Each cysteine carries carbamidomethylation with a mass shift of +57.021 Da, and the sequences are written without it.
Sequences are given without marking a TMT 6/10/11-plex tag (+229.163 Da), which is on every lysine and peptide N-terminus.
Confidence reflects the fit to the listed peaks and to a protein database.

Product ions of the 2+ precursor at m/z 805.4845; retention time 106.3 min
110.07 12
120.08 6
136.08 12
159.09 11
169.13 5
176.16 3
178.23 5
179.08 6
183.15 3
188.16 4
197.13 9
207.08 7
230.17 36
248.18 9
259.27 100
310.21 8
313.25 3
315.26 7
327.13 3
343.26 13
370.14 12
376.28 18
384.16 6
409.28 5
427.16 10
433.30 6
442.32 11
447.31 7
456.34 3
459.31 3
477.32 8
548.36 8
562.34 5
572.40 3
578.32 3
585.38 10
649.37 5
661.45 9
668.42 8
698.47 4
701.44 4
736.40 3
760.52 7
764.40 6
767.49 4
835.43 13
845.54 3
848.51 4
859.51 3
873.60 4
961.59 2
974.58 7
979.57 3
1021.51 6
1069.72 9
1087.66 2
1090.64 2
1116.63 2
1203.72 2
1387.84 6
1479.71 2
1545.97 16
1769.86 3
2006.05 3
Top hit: LLEIFELM[Oxidation]K, 0.90
Modified residues: oxidation on M8
Calculated mass: 1608.9566 Da
Precursor mass error: -1.4 ppm
Cleavages seen: 8 of 8
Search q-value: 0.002
Protein's organism: Bacillus subtilis
Residues the ladder does not order: none
Annotation:
immonium F 120.08
tag ion 230.17
a1 315.26
b1 343.26
y1 376.28
b2 456.34
y2-CH4SO 459.31
y3-CH4SO 572.40
b3 585.38
b4 698.47
y4-CH4SO 701.44
b5 845.54
y5-CH4SO 848.51
y6-CH4SO 961.59
b6 974.58
b7 1087.66
y7-CH4SO 1090.64
y8-CH4SO 1203.72

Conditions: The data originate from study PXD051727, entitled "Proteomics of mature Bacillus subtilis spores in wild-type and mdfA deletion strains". The sample comes from Bacillus subtilis PY79. Sample conditions: strain: PY79; material: mature spores; extract: high pH reversed-phase peptide fraction; fraction: 6. Protein cleavage by trypsin. Data acquired on Orbitrap Fusion.